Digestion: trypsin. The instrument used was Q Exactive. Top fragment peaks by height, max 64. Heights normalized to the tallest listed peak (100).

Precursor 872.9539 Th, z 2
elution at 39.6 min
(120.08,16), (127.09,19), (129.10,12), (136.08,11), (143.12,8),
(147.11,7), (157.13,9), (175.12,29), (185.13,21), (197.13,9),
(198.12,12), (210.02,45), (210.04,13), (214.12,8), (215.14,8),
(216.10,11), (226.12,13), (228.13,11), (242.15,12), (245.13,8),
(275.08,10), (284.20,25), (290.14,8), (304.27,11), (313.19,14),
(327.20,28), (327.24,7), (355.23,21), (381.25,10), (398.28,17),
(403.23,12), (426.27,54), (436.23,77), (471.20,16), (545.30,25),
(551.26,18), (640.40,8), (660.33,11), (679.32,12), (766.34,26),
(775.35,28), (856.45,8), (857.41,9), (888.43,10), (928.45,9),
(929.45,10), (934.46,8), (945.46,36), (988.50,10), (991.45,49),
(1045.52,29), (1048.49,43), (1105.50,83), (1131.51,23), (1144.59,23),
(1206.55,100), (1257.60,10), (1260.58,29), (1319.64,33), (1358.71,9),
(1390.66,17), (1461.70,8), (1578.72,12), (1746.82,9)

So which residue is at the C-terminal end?
The residue is arginine (R).

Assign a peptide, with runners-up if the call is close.
#1 ALVAAITGGPGASGAN(deam)GFGR, probability 99%

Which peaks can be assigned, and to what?
1206.55 [y14], 1105.50 [y13], 436.23 [y4], 426.27 [b5], 991.45 [y11], 1048.49 [y12], 1319.64 [y15], 175.12 [y1], 766.34 [y8], 284.20 [b3], 185.13 [b2], 355.23 [b4], 551.26 [y5], 1390.66 [y16], 398.28 [a5], 120.08 [immonium F], 226.12 [PGA internal], 679.32 [y7], 242.15 [VAA internal], 660.33 [y15^2], 216.10 [TGG internal], 197.13 [IT-H2O internal], 157.13 [a2], 215.14 [IT internal], 1461.70 [y17], 640.40 [b7], 327.24 [a4]

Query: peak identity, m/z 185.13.
You are looking at b2 at m/z 185.13, which corresponds to the first 2 residues (AL), charge 1+.

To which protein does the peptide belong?
HECT-type E3 ubiquitin transferase (TGGT1_295710, S7UJ61), residues 2507 to 2526.

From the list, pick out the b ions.
b2, b3, b4, b5 and b7.

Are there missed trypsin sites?
The peptide contains none.